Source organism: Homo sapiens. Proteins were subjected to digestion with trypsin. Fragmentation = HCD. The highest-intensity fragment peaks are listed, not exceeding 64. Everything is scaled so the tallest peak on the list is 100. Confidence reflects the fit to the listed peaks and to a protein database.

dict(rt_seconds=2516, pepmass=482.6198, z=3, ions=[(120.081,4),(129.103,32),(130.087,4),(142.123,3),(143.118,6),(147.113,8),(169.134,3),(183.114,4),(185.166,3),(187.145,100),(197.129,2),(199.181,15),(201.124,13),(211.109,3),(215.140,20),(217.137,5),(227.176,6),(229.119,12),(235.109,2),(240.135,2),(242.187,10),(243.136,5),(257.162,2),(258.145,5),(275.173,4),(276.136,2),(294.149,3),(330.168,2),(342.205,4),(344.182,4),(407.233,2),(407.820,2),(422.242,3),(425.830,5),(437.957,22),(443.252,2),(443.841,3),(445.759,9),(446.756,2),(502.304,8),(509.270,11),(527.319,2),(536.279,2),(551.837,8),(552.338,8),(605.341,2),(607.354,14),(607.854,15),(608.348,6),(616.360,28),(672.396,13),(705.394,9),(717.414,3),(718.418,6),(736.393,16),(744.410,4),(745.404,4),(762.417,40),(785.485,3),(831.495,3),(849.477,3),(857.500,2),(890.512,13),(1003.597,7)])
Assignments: {"120.081": "immonium F", "129.103": "y1-18", "130.087": "y1-17", "147.113": "y1", "187.145": "a2", "197.129": "b2-18", "201.124": "int. EV-28", "211.109": "int. EV-18", "215.140": "b2", "229.119": "int. EV", "235.109": "int. SF", "242.187": "int. LK", "243.136": "int. LE", "257.162": "y2-18", "258.145": "y2-17", "275.173": "y2", "276.136": "int. FQ", "342.205": "int. LEV", "344.182": "b3", "422.242": "y3", "443.252": "b4", "445.759": "y8^2+", "502.304": "y9^2+", "509.270": "y4", "551.837": "y10^2+", "552.338": "y10^2+ isotope", "607.354": "y11-18^2+", "607.854": "y11-18^2+ isotope", "608.348": "y5", "616.360": "y11^2+", "705.394": "y6", "744.410": "y7-18", "762.417": "y7", "890.512": "y8", "1003.597": "y9"}
Peptide matches:
* TLEVLKGPVSFQK (99%)
Modifications: none | Elemental formula: C67H112N16O19 | Calculated monoisotopic mass: 1444.8290 Da | Precursor error: +5.9 ppm | Protein's organism: Homo sapiens